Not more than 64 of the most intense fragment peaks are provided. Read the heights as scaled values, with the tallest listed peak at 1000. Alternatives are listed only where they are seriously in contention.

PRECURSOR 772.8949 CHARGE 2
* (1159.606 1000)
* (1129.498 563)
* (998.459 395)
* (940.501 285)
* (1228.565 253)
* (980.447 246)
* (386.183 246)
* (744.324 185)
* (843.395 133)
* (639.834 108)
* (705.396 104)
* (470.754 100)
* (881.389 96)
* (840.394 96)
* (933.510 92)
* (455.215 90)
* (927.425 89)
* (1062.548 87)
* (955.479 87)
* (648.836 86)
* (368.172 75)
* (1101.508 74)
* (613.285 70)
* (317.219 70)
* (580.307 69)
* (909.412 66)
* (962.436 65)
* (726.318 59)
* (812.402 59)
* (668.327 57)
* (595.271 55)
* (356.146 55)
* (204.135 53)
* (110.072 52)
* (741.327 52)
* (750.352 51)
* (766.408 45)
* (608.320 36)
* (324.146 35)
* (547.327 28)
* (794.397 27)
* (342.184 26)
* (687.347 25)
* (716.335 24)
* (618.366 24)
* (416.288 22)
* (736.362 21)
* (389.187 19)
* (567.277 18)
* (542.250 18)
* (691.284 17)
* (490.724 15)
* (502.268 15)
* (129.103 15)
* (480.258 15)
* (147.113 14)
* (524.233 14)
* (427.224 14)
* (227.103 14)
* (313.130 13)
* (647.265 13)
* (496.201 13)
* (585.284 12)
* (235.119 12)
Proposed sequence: TFHPEEVSAMVLGK
Match probability: 99%
PTMs: none
Elemental formula: C69H109N17O21S
Precursor mass error: +3.1 ppm
Explained intensity: 73%
Bonds covered: 12 of 13
Protein's organism: Toxoplasma gondii
Fragment matches: 147.11 is y1 +K, 204.14 is y2 +G, 317.22 is y3 +L, 416.29 is y4 +V, 547.33 is y5 +M, 618.37 is y6 +A, 705.40 is y7 +S, 933.51 is y9 +EV, 1062.55 is y10 +E, 1159.61 is y11 +P, 580.31 is y11++, 648.84 is y12++ +H, 386.18 is b3 +TFH, 741.33 is b6 +PEE, 840.39 is b7 +V, 927.43 is b8 +S, 998.46 is b9 +A, 1129.50 is b10 +M, 1228.57 is b11 +V, 129.10 is y1-H2O, 639.83 is y12-H2O++, 368.17 is b3-H2O, 909.41 is b8-H2O, 455.22 is b8-H2O++, 980.45 is b9-H2O, 490.72 is b9-H2O++, 1101.51 is a10, 227.10 is internal-PE, 235.12 is internal-HP, 356.15 is internal-PEE, 389.19 is internal-VSAM, 542.25 is internal-PEEVS, 613.29 is internal-PEEVSA, 110.07 is imm(H)

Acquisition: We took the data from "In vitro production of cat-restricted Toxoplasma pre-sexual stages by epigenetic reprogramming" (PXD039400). The study's record names Homo sapiens and Toxoplasma gondii RH. The sample was digested using trypsin. Measurements were performed with Q Exactive HF as the instrument.